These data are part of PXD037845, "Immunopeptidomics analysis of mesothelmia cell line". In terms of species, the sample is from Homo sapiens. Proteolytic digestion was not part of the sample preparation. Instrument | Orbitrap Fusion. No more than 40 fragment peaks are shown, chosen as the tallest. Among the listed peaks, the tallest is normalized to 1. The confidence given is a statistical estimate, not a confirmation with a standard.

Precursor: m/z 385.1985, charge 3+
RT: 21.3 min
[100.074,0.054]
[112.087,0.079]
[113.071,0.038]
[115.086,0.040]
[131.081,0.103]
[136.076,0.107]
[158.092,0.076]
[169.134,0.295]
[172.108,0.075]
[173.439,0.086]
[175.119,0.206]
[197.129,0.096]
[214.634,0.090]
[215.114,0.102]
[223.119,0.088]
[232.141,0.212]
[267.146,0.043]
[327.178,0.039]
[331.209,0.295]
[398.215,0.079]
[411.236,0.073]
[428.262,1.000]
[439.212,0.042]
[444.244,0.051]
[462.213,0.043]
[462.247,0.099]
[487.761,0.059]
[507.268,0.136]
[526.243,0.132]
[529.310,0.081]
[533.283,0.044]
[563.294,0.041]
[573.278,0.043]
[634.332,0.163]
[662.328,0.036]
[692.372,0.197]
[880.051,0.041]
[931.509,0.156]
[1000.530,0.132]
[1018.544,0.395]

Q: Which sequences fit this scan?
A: ASM(ox)RYTPVGR (confident, 99%)

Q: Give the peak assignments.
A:
  112.087 immonium R-NH3
  131.081 a2
  136.076 immonium Y
  158.092 y1-NH3
  169.134 internal-PV-CO
  175.119 y1
  197.129 internal-PV
  214.634 y4++
  215.114 y2-NH3
  232.141 y2
  331.209 y3
  398.215 b4-CH4SO
  411.236 y4-NH3
  428.262 y4
  462.213 b4
  529.310 y5
  662.328 b6-CH4SO
  692.372 y6
  931.509 y8-CH4SO
  1018.544 y9-CH4SO

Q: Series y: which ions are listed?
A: y1, y2, y3, y4, y5 and y6.

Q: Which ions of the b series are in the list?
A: b4.